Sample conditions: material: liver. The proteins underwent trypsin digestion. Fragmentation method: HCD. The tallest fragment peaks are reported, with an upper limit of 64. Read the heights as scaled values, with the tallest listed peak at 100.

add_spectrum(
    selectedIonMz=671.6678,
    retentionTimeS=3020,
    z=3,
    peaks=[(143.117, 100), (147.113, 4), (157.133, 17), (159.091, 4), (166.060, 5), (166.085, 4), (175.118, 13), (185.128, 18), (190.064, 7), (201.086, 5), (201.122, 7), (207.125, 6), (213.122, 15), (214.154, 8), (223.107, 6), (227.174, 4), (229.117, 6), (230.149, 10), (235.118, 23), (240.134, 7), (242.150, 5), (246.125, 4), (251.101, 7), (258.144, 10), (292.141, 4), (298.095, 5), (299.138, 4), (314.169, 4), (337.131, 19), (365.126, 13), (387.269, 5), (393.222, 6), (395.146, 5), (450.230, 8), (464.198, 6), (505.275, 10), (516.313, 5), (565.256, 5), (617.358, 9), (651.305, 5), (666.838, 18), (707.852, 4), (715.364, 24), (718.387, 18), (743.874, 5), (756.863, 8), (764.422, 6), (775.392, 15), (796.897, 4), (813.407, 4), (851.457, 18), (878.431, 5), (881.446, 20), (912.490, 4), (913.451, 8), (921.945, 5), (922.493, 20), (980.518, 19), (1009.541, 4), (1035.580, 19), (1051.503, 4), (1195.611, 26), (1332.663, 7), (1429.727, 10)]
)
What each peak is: no ion series assigned
Potential peptides: none found
Measured neutral mass: 2011.982 Da